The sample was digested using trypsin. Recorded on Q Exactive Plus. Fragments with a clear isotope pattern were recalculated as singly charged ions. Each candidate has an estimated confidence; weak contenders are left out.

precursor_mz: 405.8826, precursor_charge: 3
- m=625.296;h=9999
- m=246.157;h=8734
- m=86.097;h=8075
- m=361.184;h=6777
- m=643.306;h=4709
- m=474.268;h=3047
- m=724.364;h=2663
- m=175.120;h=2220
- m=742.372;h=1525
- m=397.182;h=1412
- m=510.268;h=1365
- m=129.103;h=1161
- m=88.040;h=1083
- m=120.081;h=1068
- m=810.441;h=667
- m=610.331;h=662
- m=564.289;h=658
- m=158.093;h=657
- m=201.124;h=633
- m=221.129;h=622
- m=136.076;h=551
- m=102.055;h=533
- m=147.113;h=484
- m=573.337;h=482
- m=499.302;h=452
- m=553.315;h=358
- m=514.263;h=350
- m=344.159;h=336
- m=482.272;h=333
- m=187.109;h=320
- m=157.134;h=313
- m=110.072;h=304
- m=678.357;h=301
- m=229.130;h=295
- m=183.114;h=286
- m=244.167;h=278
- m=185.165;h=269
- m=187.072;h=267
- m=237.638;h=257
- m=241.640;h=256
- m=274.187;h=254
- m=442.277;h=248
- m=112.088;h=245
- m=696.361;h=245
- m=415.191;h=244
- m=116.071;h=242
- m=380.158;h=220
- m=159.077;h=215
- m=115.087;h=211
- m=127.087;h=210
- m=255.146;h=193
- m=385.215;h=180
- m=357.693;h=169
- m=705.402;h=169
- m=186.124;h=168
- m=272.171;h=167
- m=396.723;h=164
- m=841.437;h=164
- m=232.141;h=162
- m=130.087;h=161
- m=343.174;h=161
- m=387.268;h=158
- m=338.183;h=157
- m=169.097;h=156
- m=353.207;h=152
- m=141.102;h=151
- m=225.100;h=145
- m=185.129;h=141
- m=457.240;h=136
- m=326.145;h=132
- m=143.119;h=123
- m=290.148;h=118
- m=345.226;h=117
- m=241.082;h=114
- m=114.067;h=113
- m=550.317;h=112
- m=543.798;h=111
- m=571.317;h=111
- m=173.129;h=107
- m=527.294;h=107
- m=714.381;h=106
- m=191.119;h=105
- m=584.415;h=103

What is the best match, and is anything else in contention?
EERLDVLDAR [confident, 99%]

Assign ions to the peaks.
86.097 (imm(L/I)); 88.040 (imm(D)); 102.055 (a1); 112.088 (imm(R-NH3)); 158.093 (y1-NH3); 159.077 (internal-DA-CO); 175.120 (y1); 187.072 (internal-DA); 229.130 (y2-NH3); 237.638 (y4 2+); 241.082 (b2-H2O); 246.157 (y2); 343.174 (y3-H2O); 344.159 (y3-NH3); 361.184 (y3); 397.182 (b3-H2O); 415.191 (b3); 457.240 (y4-NH3); 474.268 (y4); 510.268 (b4-H2O); 514.263 (internal-ERLD); 543.798 (y9 2+); 573.337 (y5); 625.296 (b5-H2O); 643.306 (b5); 714.381 (a6); 724.364 (b6-H2O); 742.372 (b6)

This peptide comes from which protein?
Asparagine--tRNA ligase (asnS, A0A7H8UJM9), residues 397 to 406.

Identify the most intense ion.
For m/z 625.296, the assignment is b5-H2O: the first 5 residues (EERLD), charge 1+ after loss of water.

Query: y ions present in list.
y1, y2, y3, y4, y5 and y9.

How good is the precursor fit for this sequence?
Calculation gives m/z 405.8824, hence an error of +0.4 ppm.